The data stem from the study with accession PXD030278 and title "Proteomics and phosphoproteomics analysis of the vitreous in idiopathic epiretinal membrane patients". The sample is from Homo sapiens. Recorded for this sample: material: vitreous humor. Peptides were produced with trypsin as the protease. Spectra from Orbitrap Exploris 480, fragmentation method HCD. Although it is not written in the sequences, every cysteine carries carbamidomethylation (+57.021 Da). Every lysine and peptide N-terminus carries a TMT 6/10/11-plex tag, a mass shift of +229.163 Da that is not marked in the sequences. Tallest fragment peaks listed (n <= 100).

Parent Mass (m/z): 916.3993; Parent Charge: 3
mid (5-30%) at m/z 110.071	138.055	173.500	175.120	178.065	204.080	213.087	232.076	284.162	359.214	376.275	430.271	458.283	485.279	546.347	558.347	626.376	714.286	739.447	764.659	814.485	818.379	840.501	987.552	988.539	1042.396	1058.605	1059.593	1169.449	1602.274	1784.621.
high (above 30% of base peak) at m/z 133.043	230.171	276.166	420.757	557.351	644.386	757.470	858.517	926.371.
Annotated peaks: [(175.120, "y1"), (276.166, "y2"), (714.286, "y5"), (926.371, "y7"), (1169.449, "y10"), (359.214, "b1"), (458.283, "b2"), (557.351, "b3"), (644.386, "b4"), (757.470, "b5"), (858.517, "b6"), (987.552, "b7"), (1058.605, "b8"), (626.376, "b4-H2O"), (739.447, "b5-H2O"), (840.501, "b6-H2O"), (204.080, "internal AC-CO"), (213.087, "internal DP"), (232.076, "internal AC"), (133.043, "C(cam) immonium"), (230.171, "intact tag")]
Proposed peptide: EVVSLTEACCAEGADPDCYDTR [0.99]
Modified residues: only the fixed ones
Chemical formula: C108[13C]4H176N29[15N]O44S3
Theoretical neutral mass: 2746.1723 Da
Explained intensity: 67%
Bond coverage: 13 of 21
Protein match: Vitamin D-binding protein (GC, P02774)
Organism: Homo sapiens
Order not fixed by the main ion series: C9-E12, G13-D15, P16-D17, C18-D20